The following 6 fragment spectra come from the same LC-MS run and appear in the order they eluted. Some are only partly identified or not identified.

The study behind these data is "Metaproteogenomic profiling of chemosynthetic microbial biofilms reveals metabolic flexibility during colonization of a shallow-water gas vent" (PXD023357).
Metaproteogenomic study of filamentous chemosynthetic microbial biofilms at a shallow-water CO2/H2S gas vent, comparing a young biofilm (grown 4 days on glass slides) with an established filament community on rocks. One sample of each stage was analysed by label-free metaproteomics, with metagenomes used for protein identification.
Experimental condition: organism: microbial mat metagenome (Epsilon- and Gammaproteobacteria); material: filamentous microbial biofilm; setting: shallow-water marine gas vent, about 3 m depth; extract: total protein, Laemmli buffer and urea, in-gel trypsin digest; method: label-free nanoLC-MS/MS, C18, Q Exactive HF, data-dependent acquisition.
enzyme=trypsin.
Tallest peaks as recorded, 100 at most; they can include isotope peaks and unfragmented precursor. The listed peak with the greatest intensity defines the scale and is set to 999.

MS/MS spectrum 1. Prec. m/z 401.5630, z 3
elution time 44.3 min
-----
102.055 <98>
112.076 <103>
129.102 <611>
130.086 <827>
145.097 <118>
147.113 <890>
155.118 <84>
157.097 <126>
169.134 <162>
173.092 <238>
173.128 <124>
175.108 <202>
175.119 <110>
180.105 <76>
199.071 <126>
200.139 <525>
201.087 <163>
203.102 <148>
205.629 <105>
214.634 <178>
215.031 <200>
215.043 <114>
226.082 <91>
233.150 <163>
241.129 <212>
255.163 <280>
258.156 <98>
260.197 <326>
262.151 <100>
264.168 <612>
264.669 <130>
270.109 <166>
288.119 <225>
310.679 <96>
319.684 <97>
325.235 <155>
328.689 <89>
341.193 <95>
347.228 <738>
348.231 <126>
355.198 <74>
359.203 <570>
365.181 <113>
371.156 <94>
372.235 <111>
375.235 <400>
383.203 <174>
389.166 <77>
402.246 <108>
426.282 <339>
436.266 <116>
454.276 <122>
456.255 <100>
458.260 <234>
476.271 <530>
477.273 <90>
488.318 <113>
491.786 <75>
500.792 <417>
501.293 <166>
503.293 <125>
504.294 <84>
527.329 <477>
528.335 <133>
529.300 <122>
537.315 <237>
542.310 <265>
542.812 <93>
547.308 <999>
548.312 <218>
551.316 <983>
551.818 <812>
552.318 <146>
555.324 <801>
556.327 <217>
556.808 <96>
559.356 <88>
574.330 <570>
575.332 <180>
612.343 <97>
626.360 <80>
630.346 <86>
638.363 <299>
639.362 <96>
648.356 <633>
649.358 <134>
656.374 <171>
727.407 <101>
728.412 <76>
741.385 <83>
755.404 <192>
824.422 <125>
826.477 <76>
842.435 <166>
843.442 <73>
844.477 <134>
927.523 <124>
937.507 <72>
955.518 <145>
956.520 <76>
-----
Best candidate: no confident match

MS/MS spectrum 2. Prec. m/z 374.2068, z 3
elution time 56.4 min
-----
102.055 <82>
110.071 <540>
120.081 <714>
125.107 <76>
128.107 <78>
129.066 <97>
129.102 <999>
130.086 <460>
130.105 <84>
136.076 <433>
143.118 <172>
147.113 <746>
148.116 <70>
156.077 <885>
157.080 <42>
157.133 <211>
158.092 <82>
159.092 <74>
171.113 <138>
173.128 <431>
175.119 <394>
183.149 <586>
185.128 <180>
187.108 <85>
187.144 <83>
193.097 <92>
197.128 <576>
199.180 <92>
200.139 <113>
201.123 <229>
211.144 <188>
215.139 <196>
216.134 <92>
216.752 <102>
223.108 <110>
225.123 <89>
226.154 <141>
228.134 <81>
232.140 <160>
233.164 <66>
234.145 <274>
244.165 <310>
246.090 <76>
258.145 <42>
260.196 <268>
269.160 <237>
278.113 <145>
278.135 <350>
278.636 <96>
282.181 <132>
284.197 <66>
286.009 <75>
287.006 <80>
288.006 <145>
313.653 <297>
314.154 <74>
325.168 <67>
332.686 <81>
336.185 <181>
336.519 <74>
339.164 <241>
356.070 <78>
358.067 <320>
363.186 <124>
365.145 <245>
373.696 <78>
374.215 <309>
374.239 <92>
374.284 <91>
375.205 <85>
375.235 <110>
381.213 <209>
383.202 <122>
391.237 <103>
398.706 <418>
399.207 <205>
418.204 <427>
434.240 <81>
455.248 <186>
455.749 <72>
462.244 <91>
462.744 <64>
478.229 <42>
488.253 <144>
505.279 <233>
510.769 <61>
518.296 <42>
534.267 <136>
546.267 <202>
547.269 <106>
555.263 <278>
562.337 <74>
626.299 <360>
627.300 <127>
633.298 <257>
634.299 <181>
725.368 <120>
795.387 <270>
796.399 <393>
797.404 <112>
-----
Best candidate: VPKGDEIFSK selected as M+1 - confident
Identified fragments: 147.113 -> y1, 234.145 -> y2, 381.213 -> y3, 795.387 -> y7, 462.244 -> y8++, 510.769 -> y9++, 197.128 -> b2, 129.102 -> y1-H2O, 130.086 -> y1-NH3, 216.134 -> y2-H2O, 102.055 -> Imm-E, 120.081 -> Imm-F, 130.105 -> y1-H2O 13C, 148.116 -> y1 13C, 462.744 -> y8++ 13C

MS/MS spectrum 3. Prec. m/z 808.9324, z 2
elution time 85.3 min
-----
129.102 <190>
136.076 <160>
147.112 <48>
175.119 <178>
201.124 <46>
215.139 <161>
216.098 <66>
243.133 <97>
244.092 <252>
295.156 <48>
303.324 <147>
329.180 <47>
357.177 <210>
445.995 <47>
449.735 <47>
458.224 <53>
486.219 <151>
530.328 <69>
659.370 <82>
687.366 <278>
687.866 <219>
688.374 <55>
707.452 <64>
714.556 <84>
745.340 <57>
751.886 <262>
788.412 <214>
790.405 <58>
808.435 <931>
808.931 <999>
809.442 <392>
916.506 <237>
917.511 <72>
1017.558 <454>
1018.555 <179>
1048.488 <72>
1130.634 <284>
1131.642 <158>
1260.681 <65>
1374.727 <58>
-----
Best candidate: IENELTKEEILER selected as M+1 - confident
Identified fragments: 175.119 -> y1, 530.328 -> y4, 659.370 -> y5, 788.412 -> y6, 916.506 -> y7, 1017.558 -> y8, 1130.634 -> y9, 687.366 -> y11++, 751.886 -> y12++, 243.133 -> b2, 357.177 -> b3, 486.219 -> b4, 215.139 -> a2, 329.180 -> a3, 458.224 -> a4, 216.098 -> int EN-CO, 244.092 -> int EN, 687.866 -> y11++ 13C, 688.374 -> y11++ 13C2, 917.511 -> y7 13C, 1018.555 -> y8 13C, 1131.642 -> y9 13C

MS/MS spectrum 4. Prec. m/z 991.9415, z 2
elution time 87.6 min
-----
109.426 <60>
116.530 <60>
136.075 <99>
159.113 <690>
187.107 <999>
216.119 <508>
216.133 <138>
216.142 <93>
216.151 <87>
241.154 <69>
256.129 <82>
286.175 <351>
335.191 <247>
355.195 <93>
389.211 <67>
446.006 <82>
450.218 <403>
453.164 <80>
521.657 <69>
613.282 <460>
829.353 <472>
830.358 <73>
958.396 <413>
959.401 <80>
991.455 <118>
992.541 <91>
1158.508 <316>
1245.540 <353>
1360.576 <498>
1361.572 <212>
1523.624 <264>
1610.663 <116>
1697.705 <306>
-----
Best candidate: SVVSSYDSSIESEYN[Deamidated]STK - confident
Identified fragments: 335.191 -> y3, 450.218 -> y4, 613.282 -> y5, 829.353 -> y7, 958.396 -> y8, 1158.508 -> y10, 1245.540 -> y11, 1360.576 -> y12, 1523.624 -> y13, 1610.663 -> y14, 1697.705 -> y15, 187.107 -> b2, 286.175 -> b3, 355.195 -> b4-H2O, 159.113 -> a2, 136.075 -> Imm-Y, 830.358 -> y7 13C, 959.401 -> y8 13C, 1361.572 -> y12 13C

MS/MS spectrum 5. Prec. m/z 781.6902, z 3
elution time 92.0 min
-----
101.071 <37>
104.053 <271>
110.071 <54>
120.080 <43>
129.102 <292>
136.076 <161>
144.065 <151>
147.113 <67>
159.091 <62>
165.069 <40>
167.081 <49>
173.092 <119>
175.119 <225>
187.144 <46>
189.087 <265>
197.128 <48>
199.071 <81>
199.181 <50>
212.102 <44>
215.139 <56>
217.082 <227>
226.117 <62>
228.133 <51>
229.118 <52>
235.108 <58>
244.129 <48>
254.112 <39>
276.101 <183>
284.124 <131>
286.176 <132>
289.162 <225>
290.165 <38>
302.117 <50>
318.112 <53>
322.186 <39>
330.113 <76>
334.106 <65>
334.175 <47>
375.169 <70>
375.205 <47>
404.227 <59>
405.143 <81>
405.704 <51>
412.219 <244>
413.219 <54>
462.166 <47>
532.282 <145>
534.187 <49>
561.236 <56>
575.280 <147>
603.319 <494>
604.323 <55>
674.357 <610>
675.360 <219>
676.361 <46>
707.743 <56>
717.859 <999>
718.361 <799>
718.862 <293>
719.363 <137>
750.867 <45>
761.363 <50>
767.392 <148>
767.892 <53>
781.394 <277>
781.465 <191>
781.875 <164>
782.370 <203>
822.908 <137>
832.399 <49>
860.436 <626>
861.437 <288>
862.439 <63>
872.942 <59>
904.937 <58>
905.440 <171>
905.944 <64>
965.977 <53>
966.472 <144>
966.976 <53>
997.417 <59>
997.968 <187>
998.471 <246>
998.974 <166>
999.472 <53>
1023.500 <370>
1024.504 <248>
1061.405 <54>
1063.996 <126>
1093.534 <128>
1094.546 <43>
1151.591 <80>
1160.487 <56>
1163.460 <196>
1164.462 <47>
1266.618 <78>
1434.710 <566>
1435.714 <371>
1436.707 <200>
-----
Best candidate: DTMGEM[Oxidation]QVPADKYWAAQTQR selected as M+1 - confident
Identified fragments: 175.119 -> y1, 404.227 -> y3, 532.282 -> y4, 603.319 -> y5, 674.357 -> y6, 860.436 -> y7, 1023.500 -> y8, 1151.591 -> y9, 1266.618 -> y10, 1434.710 -> y12, 717.859 -> y12++, 767.392 -> y13++, 904.937 -> y15++, 997.968 -> y17++, 217.082 -> b2, 405.143 -> b4, 534.187 -> b5, 822.908 -> y14-NH3++, 872.942 -> y15-CH4SO++, 965.977 -> y17-CH4SO++, 199.071 -> b2-H2O, 330.113 -> b3-H2O, 189.087 -> a2, 197.128 -> int VP, 228.133 -> int QV, 244.129 -> int DK, 276.101 -> int M[Oxidation]Q, 284.124 -> int PAD, 318.112 -> int MGE, 334.106 -> int GEM[Oxidation], 375.169 -> int M[Oxidation]QV, 412.219 -> int PADK, 462.166 -> int GEM[Oxidation]Q, 575.280 -> int PADKY, 761.363 -> int PADKYW, 101.071 -> Imm-Q, 104.053 -> Imm-M, 136.076 -> Imm-Y, 159.091 -> Imm-W, 413.219 -> int PADK 13C, 604.323 -> y5 13C, 675.360 -> y6 13C, 676.361 -> y6 13C2, 718.361 -> y12++ 13C, 718.862 -> y12++ 13C2, 719.363 -> y12++ 13C3, 767.892 -> y13++ 13C, 861.437 -> y7 13C, 862.439 -> y7 13C2, 905.440 -> y15++ 13C, 905.944 -> y15++ 13C2, 966.472 -> y17-CH4SO++ 13C, 966.976 -> y17-CH4SO++ 13C2, 998.471 -> y17++ 13C, 998.974 -> y17++ 13C2, 999.472 -> y17++ 13C3, 1024.504 -> y8 13C, 1435.714 -> y12 13C, 1436.707 -> y12 13C2

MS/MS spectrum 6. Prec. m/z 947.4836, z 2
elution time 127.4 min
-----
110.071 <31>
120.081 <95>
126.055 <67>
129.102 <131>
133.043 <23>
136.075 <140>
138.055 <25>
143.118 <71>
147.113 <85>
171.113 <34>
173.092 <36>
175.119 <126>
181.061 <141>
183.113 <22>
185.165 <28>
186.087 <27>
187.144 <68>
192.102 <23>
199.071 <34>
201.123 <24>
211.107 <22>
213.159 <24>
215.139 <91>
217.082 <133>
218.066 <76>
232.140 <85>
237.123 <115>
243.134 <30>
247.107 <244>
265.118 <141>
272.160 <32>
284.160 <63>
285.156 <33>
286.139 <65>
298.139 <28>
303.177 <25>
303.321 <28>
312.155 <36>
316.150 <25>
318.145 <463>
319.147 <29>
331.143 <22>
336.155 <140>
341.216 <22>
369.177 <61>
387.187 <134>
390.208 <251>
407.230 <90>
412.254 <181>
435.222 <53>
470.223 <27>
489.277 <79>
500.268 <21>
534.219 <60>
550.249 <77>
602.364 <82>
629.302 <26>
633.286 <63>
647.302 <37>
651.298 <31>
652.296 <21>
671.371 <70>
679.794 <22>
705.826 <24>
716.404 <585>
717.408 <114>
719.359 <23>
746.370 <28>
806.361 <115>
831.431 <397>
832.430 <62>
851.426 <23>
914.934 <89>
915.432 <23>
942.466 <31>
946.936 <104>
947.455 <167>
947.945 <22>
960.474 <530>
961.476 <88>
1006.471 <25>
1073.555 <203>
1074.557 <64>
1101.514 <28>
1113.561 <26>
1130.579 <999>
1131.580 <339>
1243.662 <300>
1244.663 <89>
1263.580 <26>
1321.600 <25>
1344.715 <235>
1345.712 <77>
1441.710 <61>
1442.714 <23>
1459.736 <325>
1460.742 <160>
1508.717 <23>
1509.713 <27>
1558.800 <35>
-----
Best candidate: YTAVDTLGLEGNLVS[Formyl]TGR - tentative; else YTAVDTLGLEGNLVST[Formyl]GR - tentative
Identified fragments for the leading candidate: 175.119 -> y1, 232.140 -> y2, 831.431 -> y8, 960.474 -> y9, 1073.555 -> y10, 1130.579 -> y11, 1243.662 -> y12, 1344.715 -> y13, 1459.736 -> y14, 1558.800 -> y15, 265.118 -> b2, 336.155 -> b3, 435.222 -> b4, 550.249 -> b5, 651.298 -> b6, 942.466 -> y9-H2O, 1113.561 -> y11-NH3, 247.107 -> b2-H2O, 318.145 -> b3-H2O, 633.286 -> b6-H2O, 746.370 -> b7-H2O, 237.123 -> a2, 407.230 -> a4, 143.118 -> int AV-CO, 171.113 -> int AV, 173.092 -> int TA, 185.165 -> int LV-CO, 187.144 -> int TL-CO, 199.071 -> int DT-H2O, 213.159 -> int LV, 215.139 -> int TL, 217.082 -> int DT, 243.134 -> int LE, 272.160 -> int TAV, 285.156 -> int GNL, 286.139 -> int AVD, 298.139 -> int VDT-H2O, 316.150 -> int VDT, 387.187 -> int TAVD, 136.075 -> Imm-Y, 319.147 -> b3-H2O 13C, 652.296 -> b6 13C, 832.430 -> y8 13C, 961.476 -> y9 13C, 1074.557 -> y10 13C, 1131.580 -> y11 13C, 1244.663 -> y12 13C, 1345.712 -> y13 13C, 1460.742 -> y14 13C